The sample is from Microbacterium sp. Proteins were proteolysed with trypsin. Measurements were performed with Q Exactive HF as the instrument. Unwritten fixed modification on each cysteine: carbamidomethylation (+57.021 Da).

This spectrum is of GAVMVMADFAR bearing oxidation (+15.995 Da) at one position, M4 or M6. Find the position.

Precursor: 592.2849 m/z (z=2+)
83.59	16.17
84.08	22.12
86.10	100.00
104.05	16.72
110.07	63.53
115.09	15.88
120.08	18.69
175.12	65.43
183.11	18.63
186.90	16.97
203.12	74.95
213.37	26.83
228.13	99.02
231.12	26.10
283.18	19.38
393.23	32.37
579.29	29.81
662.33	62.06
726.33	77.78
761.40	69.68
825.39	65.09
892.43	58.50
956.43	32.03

GAVMVM(+15.99)ADFAR, with M6 as the site. The ion evidence from y6 at 726.33 and y7 at 825.39 matches a modified M6 and not a modification on M4.

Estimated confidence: almost certain, 99%
Fragment matches: 104.05 = imm. M, 120.08 = imm. F, 175.12 = y1, 203.12 = internal VM-CO, 228.13 = b3, 231.12 = internal VM, 393.23 = y3, 579.29 = y5, 662.33 = y6-CH4SO, 726.33 = y6, 761.40 = y7-CH4SO, 825.39 = y7, 956.43 = y8